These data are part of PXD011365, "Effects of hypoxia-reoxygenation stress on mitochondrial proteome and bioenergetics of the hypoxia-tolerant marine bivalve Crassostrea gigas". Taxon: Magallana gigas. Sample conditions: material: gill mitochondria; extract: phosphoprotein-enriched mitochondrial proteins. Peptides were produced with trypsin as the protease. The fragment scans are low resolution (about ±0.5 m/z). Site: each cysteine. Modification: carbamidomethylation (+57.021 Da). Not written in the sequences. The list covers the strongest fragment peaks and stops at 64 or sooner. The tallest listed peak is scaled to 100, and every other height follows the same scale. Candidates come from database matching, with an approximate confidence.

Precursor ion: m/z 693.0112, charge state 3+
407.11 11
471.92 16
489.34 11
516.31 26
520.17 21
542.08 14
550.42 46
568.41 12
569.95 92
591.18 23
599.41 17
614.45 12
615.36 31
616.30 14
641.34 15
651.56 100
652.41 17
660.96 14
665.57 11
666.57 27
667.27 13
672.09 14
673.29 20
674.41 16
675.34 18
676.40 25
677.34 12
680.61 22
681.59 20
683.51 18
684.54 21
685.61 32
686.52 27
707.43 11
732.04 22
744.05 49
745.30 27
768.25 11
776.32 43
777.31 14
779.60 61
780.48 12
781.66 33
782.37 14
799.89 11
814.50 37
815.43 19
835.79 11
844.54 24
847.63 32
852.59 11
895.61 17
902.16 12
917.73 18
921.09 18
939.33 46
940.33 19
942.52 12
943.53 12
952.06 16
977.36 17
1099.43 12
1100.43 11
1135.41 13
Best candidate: DCMIAGQYPVQGAAVDLIR (confidence 99%)
Mods: only the fixed ones | Error: -0.7 ppm | Matched intensity: 52% | Bonds covered: 12 of 18 | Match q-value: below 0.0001 | Protein's organism: Magallana gigas | Precursor neutral mass: 2076.012 Da | Stretches of unproven order: D1-M3, G6-Q7, P9-V10, D16-L17
Matched peaks:
- 407.11: b3
- 471.92: y9++
- 516.31: y4
- 520.17: b4
- 568.41: b10++
- 569.95: y11++
- 591.18: b5
- 615.36: y5
- 616.30: y5 M+1
- 651.56: y12++
- 660.96: b12++
- 732.04: b14++
- 744.05: y14++
- 776.32: b7
- 777.31: b7 M+1
- 779.60: y15++
- 781.66: b15++
- 814.50: y8
- 815.43: y8 M+1
- 895.61: b17++
- 939.33: b8
- 940.33: b8 M+1
- 942.52: y9
- 952.06: b18++
- 1135.41: b10